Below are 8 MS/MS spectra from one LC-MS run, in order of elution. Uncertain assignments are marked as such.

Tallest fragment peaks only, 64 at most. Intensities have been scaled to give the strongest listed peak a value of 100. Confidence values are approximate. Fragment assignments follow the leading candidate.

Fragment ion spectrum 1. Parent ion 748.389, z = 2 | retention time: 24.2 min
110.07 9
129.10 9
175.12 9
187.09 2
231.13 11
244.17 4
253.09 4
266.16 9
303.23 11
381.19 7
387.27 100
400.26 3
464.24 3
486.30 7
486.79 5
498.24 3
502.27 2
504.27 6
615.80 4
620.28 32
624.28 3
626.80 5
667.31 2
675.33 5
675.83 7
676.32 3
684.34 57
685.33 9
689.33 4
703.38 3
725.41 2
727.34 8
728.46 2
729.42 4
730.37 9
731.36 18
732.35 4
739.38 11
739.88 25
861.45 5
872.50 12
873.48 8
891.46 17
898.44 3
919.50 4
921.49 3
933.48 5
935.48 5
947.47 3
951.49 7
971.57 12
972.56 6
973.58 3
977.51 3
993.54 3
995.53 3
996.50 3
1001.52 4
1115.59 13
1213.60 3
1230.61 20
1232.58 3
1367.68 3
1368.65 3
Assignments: 244.17 y2; 400.26 y3; 872.50 y8; 1001.52 y9; 1115.59 y10; 1230.61 y11; 615.80 y11(2+); 1367.68 y12; 684.34 y12(2+); 266.16 b2; 381.19 b3; 624.28 b5; 626.80 b11(2+); 675.33 b12(2+); 129.10 y1-H2O; 1213.60 y11-NH3; 675.83 y12-NH3(2+); 739.38 parent-H2O(2+); 739.88 parent-NH3(2+); 110.07 imm. H
Proposed sequence: KHDNEGSGSK(+56.03)RPK (prob. 80%)
Neutral mass: 1494.763 Da

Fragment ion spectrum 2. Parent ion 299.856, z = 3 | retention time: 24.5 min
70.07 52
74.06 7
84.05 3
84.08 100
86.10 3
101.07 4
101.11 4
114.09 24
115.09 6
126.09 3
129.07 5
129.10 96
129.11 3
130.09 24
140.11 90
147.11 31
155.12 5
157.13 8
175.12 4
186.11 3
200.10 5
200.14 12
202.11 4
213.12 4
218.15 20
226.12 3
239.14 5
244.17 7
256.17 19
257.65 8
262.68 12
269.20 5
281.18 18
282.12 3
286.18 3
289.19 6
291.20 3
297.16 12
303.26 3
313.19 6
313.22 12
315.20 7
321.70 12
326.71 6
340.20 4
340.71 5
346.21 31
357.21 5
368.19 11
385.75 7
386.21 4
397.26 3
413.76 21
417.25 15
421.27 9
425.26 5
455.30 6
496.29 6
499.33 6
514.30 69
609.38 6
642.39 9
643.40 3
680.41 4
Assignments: 147.11 y1; 74.06 y1(2+); 218.15 y2; 289.19 y3; 346.21 y4; 417.25 y5; 514.30 y6; 257.65 y6(2+); 642.39 y7; 321.70 y7(2+); 413.76 y8(2+); 256.17 b2; 609.38 b6; 680.41 b7; 340.71 b7(2+); 129.10 y1-H2O; 130.09 y1-NH3; 200.14 y2-H2O; 313.19 y7-NH3(2+); 239.14 b2-NH3; 200.10 internal AGA; 226.12 internal PAG; 297.16 internal PAGA; 368.19 internal PAGAA; 70.07 imm. P; 84.08 imm. K-NH3; 101.11 imm. K
Proposed sequence: AK(+56.03)KPAGAAK (prob. 90%)
Neutral mass: 896.546 Da

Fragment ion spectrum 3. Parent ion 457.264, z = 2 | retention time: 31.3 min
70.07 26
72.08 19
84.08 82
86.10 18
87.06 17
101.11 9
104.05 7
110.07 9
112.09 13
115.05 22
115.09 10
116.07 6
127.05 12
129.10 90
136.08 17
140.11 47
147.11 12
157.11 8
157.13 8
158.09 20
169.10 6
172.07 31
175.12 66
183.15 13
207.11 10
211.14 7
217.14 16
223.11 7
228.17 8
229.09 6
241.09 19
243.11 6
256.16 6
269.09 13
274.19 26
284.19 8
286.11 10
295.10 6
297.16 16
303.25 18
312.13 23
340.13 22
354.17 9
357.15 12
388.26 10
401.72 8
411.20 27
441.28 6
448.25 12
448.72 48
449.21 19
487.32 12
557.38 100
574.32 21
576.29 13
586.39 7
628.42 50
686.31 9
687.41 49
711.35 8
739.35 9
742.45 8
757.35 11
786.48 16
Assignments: 175.12 y1; 274.19 y2; 557.38 y4; 628.42 y5; 742.45 y6; 115.05 b2; 172.07 b3; 286.11 b4; 357.15 b5; 157.11 y1-H2O; 158.09 y1-NH3; 441.28 y3-NH3; 269.09 b4-NH3; 340.13 b5-NH3; 87.06 a2; 229.09 internal GGN; 243.11 internal GNA; 72.08 imm. V; 112.09 imm. R-NH3
Proposed sequence: GGGNAVK(+56.03)VR (prob. 90%)
Neutral mass: 912.513 Da

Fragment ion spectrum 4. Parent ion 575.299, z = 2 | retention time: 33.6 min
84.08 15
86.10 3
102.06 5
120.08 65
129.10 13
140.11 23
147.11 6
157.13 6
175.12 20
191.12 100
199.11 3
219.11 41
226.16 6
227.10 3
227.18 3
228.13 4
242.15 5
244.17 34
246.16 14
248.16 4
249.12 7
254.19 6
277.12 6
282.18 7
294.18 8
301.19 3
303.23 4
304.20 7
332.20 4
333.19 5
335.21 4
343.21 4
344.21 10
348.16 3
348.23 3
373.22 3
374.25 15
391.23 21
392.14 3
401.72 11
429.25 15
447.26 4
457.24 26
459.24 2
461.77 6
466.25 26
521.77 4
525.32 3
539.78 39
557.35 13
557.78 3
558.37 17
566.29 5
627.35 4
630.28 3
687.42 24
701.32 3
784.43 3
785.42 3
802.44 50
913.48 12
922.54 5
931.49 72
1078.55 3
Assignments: 175.12 y1; 246.16 y2; 374.25 y3; 558.37 y4; 687.42 y5; 344.21 y5(2+); 802.44 y6; 401.72 y6(2+); 931.49 y7; 466.25 y7(2+); 1078.55 y8; 539.78 y8(2+); 219.11 b2; 348.16 b3; 335.21 y5-H2O(2+); 784.43 y6-H2O; 785.42 y6-NH3; 913.48 y7-H2O; 457.24 y7-H2O(2+); 191.12 a2; 566.29 parent-H2O(2+); 249.12 internal FE-CO; 277.12 internal FE; 392.14 internal FED; 84.08 imm. K-NH3; 102.06 imm. E; 120.08 imm. F
Proposed sequence: AFEDEK(+56.03)KAR (prob. 90%)
Neutral mass: 1148.583 Da

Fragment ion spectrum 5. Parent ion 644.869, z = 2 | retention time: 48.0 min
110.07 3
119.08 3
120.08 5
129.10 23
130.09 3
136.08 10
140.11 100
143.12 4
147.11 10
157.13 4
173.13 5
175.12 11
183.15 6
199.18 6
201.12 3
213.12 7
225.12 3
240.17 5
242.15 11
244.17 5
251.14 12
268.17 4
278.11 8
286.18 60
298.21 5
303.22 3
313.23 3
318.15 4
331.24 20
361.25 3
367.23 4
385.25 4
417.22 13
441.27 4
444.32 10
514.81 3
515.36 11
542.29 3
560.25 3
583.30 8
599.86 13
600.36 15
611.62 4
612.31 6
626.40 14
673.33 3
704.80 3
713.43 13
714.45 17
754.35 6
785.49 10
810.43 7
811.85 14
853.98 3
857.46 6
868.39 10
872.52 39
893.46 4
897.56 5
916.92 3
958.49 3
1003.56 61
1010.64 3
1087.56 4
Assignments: 147.11 y1; 331.24 y2; 444.32 y3; 515.36 y4; 714.45 y6; 785.49 y7; 872.52 y8; 1003.56 y9; 286.18 b2; 417.22 b3; 129.10 y1-H2O; 130.09 y1-NH3; 313.23 y2-H2O; 268.17 b2-H2O
Proposed sequence: TK(+56.03)MSAAQALK(+56.03)K (prob. 90%)
Neutral mass: 1287.723 Da

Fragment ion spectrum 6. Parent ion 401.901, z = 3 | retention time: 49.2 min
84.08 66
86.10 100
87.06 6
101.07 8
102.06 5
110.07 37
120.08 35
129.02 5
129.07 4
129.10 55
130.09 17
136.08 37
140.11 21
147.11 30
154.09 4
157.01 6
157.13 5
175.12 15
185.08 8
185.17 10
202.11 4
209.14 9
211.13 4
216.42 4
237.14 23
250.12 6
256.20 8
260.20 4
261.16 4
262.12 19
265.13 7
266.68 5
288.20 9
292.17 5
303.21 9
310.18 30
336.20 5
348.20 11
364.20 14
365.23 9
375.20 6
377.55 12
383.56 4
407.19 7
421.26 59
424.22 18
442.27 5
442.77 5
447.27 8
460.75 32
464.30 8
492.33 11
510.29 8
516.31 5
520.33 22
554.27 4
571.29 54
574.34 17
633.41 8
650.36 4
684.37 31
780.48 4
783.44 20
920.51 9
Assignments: 147.11 y1; 310.18 y2; 424.22 y3; 571.29 y4; 684.37 y5; 783.44 y6; 920.51 y7; 460.75 y7(2+); 510.29 y8(2+); 421.26 b3; 211.13 b3(2+); 520.33 b4; 633.41 b5; 780.48 b6; 129.10 y1-H2O; 130.09 y1-NH3; 292.17 y2-H2O; 407.19 y3-NH3; 157.13 a1; 256.20 a2; 492.33 a4; 209.14 internal VH-CO; 237.14 internal VH; 261.16 internal IF; 262.12 internal FN; 336.20 internal VHV; 375.20 internal IFN; 84.08 imm. K-NH3; 86.10 imm. L/I; 87.06 imm. N; 110.07 imm. H; 120.08 imm. F; 136.08 imm. Y
Proposed sequence: K(+56.03)VHVIFNYK (prob. 85%)
Neutral mass: 1202.681 Da

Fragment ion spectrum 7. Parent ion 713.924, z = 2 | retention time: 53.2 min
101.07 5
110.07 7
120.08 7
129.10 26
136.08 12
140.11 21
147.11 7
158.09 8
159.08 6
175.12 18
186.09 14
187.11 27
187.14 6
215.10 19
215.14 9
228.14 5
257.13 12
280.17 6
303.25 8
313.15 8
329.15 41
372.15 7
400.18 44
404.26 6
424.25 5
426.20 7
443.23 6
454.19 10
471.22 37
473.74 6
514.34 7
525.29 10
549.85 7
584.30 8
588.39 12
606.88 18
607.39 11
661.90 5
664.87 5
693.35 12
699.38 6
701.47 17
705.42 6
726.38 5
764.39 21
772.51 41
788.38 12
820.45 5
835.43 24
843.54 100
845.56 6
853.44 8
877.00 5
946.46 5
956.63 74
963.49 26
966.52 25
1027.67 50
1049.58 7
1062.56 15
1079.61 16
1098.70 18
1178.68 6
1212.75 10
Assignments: 175.12 y1; 404.26 y3; 588.39 y4; 701.47 y5; 772.51 y6; 843.54 y7; 956.63 y8; 1027.67 y9; 514.34 y9(2+); 1098.70 y10; 549.85 y10(2+); 1212.75 y11; 606.88 y11(2+); 215.10 b2; 329.15 b3; 400.18 b4; 471.22 b5; 584.30 b6; 726.38 b8; 158.09 y1-NH3; 454.19 b5-NH3; 187.11 a2; 443.23 a5; 186.09 internal NA; 257.13 internal NAA
Proposed sequence: DVNAAIAAIK(+56.03)TKR (prob. 85%); else DVNAAIAAIKTK(+56.03)R (prob. 5%)
Too few site-determining ions to place the modification firmly.
Neutral mass: 1425.833 Da

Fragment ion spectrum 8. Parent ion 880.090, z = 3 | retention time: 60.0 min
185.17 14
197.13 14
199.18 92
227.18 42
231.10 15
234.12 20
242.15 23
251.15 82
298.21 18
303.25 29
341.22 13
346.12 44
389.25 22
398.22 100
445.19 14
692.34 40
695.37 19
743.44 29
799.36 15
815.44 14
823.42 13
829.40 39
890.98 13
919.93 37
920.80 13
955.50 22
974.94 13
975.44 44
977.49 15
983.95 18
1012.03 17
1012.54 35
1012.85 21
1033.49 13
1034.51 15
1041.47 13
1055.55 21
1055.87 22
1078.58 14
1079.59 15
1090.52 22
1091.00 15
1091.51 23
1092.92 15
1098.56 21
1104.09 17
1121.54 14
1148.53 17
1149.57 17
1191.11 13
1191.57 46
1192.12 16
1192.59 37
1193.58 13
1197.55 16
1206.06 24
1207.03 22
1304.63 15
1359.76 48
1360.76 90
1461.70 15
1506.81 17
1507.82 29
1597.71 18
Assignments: 1121.54 y9; 1192.59 y10; 1041.47 y17(2+); 1148.53 y19(2+); 341.22 b3; 185.17 a2
Proposed sequence: VLQLTSWDEDAWASKDTEAMK(+56.03)R via the M+2 peak (prob. 30%); else VLQLTSWDEDAWASK(+56.03)DTEAMKR via the M+2 peak (prob. 5%)
Too few site-determining ions to place the modification firmly.
Neutral mass: 2637.248 Da (M+2 peak)

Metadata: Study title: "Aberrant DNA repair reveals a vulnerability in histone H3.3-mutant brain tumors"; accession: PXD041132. This one is from Homo sapiens. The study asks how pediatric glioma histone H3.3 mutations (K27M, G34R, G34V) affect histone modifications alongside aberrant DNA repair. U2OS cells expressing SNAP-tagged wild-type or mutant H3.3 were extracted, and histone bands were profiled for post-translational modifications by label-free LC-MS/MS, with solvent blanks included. Total extracts run on SDS-PAGE; histone and SNAP-H3.3 bands excised, propionylated, trypsin digested, C8 StageTip cleaned; C18 nanoLC 50-min gradient, Q Exactive HF DDA top10. Experimental condition: strain: U2OS; material: cells (histone gel bands from total extract). Protease for the digest: trypsin. Data were collected with HCD fragmentation on Q Exactive HF.